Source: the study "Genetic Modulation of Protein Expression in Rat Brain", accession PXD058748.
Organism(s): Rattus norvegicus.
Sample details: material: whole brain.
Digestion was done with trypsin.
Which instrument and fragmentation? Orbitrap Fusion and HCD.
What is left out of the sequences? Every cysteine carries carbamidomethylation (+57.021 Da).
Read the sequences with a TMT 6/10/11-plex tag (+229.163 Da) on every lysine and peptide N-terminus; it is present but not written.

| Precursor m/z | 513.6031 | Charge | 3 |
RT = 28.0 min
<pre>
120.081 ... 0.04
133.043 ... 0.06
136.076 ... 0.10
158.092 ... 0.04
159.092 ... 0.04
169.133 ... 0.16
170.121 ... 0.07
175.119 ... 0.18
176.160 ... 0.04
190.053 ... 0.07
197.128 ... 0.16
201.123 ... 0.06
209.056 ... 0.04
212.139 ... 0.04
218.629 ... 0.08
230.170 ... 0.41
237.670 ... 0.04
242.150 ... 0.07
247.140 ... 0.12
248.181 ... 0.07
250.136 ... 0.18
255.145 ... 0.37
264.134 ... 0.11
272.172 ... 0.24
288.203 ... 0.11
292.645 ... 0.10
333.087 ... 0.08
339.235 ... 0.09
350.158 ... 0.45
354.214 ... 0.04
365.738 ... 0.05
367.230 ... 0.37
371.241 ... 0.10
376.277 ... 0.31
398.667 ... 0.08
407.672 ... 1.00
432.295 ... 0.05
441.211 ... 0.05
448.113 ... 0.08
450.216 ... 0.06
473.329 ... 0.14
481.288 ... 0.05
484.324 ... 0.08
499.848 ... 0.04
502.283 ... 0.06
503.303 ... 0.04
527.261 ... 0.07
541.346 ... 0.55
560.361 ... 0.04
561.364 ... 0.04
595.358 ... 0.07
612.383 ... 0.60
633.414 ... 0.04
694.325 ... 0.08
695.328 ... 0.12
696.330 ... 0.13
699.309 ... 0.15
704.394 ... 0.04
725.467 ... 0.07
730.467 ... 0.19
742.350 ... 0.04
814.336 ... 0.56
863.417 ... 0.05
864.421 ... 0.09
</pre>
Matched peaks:
- 175.119: y1 +R
- 272.172: y2 +P
- 371.241: y3 +V
- 484.324: y4 +L
- 541.346: y5 +G
- 612.383: y6 +A
- 725.467: y7 +I
- 367.230: b1 +H
- 527.261: b2 +C
- 264.134: b2(2+)
- 292.645: b3(2+) +G
- 699.309: b4 +D
- 350.158: b4(2+)
- 814.336: b5 +D
- 407.672: b5(2+)
- 158.092: y1-NH3
- 255.145: y2-NH3
- 354.214: y3-NH3
- 595.358: y6-NH3
- 398.667: b5-H2O(2+)
- 339.235: a1
- 169.133: VP-CO internal
- 197.128: VP internal
- 242.150: IAG internal
- 333.087: CGD internal
- 448.113: CGDD internal
- 133.043: Imm-C(cam)
- 230.170: whole tag
Peptide candidates:
#1 HCGDDIAGLVPR: 0.99
Precursor mass error: +0.0 ppm
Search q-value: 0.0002
From protein: UPF2, regulator of nonsense mediated mRNA decay (Upf2, A0ABK0L3P4)
Location: 321-332
Neutral mass: 1537.787 Da